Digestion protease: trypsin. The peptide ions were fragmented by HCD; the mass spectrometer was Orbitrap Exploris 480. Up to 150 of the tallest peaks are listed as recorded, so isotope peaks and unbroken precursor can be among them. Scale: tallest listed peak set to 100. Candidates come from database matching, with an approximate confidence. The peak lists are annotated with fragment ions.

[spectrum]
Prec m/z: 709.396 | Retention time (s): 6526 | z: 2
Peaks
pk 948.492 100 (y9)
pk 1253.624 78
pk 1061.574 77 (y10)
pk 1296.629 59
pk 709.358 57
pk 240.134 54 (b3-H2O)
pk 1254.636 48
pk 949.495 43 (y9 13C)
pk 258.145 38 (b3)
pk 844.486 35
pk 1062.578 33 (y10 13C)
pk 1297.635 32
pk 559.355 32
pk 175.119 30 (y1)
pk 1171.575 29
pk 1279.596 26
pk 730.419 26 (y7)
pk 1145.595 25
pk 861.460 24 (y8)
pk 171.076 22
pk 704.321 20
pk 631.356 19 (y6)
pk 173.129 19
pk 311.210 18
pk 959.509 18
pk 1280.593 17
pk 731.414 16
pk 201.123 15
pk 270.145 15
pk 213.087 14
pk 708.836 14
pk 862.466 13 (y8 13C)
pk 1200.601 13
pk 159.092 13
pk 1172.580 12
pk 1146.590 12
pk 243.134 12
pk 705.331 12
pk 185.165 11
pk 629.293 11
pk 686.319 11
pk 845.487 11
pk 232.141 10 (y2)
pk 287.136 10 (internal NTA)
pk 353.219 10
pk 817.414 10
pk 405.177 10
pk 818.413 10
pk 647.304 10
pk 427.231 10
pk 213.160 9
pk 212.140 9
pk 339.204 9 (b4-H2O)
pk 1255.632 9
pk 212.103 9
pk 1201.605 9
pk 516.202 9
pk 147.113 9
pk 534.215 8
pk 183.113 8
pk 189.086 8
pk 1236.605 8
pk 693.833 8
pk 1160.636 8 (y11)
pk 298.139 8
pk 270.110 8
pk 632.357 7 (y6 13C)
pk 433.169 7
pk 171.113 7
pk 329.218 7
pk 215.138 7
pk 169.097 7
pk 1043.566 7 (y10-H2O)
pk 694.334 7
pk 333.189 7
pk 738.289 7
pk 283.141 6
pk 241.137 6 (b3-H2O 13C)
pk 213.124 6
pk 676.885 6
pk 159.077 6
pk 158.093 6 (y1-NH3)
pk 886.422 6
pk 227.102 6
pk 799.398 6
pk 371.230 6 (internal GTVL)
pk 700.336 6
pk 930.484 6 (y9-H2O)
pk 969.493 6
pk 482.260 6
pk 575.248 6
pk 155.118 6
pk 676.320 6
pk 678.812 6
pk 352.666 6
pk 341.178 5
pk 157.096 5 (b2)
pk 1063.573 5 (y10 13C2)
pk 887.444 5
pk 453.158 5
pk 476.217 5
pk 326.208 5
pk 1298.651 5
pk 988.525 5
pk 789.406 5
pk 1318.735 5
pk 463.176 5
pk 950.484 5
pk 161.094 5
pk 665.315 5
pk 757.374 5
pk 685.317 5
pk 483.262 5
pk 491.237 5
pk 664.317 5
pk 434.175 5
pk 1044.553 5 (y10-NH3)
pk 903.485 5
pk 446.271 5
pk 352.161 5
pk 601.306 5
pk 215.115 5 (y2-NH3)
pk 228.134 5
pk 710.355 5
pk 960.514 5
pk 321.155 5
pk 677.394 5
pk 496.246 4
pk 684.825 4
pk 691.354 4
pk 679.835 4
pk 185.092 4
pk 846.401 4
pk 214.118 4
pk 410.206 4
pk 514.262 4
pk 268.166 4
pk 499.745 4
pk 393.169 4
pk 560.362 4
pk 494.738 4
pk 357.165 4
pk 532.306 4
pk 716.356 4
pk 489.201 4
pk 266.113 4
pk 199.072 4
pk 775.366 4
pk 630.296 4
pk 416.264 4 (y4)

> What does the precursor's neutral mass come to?
1416.777 Da; that is (m/z − 1.00728) times 2.

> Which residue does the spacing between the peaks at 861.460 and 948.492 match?
A residue mass of 87.032, that of serine (S), matches the observed gap of 87.032.

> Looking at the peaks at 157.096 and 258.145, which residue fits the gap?
The match is threonine (T): gap 101.049, residue mass 101.048.

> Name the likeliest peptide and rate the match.
VGTVLSMVNTAIGR
Probability correct: 99%

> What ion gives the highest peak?
m/z 948.492 is labelled y9, which refers to the last 9 residues (SMVNTAIGR), charge 1+.

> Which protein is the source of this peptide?
Regulatory protein, IclR family (Rmet_0336, Q1LRK4), residues 139 to 152.

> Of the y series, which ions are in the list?
y1, y2, y4, y6, y7, y8, y9, y10 and y11.